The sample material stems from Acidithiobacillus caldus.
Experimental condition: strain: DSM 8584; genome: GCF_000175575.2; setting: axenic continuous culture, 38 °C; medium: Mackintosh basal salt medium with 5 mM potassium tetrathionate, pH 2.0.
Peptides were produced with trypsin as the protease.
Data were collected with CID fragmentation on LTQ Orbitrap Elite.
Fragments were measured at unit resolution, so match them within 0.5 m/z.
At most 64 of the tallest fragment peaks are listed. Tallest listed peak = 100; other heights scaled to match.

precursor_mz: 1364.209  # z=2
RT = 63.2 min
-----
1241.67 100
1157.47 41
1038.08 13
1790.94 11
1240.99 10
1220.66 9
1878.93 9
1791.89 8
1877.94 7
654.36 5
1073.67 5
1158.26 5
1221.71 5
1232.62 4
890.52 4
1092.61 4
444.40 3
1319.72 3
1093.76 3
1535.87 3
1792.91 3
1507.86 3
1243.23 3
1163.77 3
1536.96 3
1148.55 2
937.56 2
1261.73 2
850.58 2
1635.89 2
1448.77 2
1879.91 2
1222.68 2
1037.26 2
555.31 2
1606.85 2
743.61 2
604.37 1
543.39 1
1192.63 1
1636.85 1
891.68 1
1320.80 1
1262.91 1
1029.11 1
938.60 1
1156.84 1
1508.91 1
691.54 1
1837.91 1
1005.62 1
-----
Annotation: {"444.40": "y4", "543.39": "y5 +V", "890.52": "y8 +FSI", "1005.62": "y9 +D", "1092.61": "y10 +S", "1163.77": "y11 +A", "1220.66": "y12 +G", "1319.72": "y13 +V", "1535.87": "y15 +SE", "1790.94": "y18 +PSA", "1877.94": "y19 +S", "1157.47": "y24(2+)", "1240.99": "y26(2+) +PA", "654.36": "b7", "937.56": "b10 +PVS", "1507.86": "b16", "1635.89": "b18 +GA", "1837.91": "b20 +SD", "1261.73": "b14-H2O", "891.68": "y8+i", "938.60": "b10+i", "1221.71": "y12+i", "1262.91": "b14-H2O+i", "1320.80": "y13+i", "1508.91": "b16+i", "1536.96": "y15+i", "1636.85": "b18+i", "1791.89": "y18+i", "1878.93": "y19+i"}
Leading candidate: FVPAPAAPVSPSASEVGASDFSIVTPAR, 99%
Chemical formula: C123H191N31O39 | Calculated mass: 2726.3915 Da | Measured neutral mass: 2726.403 Da | Order not shown by the fragments: F1-V2, P3-A4, P5-A7, P8-V9, P11-A13, S14-E15, F21-I23, T25-R28